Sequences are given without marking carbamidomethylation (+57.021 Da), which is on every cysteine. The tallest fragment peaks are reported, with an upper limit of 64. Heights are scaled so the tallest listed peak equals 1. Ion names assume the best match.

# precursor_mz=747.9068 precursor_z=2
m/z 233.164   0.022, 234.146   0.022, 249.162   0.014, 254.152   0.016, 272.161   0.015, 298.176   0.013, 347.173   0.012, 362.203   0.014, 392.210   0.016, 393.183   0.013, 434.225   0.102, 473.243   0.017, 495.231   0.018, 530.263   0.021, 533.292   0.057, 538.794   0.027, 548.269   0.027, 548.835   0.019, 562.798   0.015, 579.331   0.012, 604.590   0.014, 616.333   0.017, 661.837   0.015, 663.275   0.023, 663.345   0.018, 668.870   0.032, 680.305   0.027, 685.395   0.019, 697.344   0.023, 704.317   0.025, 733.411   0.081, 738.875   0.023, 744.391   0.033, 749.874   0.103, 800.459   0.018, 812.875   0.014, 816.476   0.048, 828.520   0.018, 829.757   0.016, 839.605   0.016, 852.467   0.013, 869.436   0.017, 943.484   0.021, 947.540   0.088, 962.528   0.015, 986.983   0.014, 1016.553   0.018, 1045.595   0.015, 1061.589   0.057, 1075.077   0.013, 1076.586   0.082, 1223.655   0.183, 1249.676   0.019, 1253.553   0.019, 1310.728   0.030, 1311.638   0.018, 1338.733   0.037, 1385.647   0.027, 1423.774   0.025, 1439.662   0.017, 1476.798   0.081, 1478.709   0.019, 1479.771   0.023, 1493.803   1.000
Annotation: 434.23 -> y4+, 533.29 -> y5+ +V, 733.41 -> y7+ +SL, 947.54 -> y8+ +K[+86.0368], 1076.59 -> y9+ +E, 538.79 -> y9++, 1223.66 -> y10+ +F, 668.87 -> y11++ +I, 1423.77 -> y12+ +S, 272.16 -> b3+ +ASI, 548.27 -> b5+ +FE, 962.53 -> b8+ +K[+86.0368]SL, 1061.59 -> b9+ +V, 254.15 -> b3-H2O+, 530.26 -> b5-H2O+, 744.39 -> b6-H2O+, 473.24 -> b8-NH3++
Best hit: ASIFEK[+86.0368]SLVSEAK, high, 90%
Modifications: hydroxyisobutyrylation on K6; Calculated mass: 1493.7977 Da; Mass error: +0.9 ppm; Cleavages seen: 8 of 12; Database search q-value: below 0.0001; From protein: Ladinin-1 (Lad1, P57016); Protein's organism: Mus musculus; Observed mass: 1493.799 Da; Order taken from the database: S7-L8, S10-K13

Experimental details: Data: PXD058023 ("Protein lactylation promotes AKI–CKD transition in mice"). The sample was prepared from Mus musculus. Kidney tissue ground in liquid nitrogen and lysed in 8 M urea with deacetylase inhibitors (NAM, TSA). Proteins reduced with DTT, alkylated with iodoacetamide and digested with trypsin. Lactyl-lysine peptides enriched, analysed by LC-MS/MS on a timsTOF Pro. Conditions of this sample: material: kidney. Cleaved with trypsin. The peptides were measured on timsTOF Pro. Fragments with a clear isotope pattern were recalculated as singly charged ions.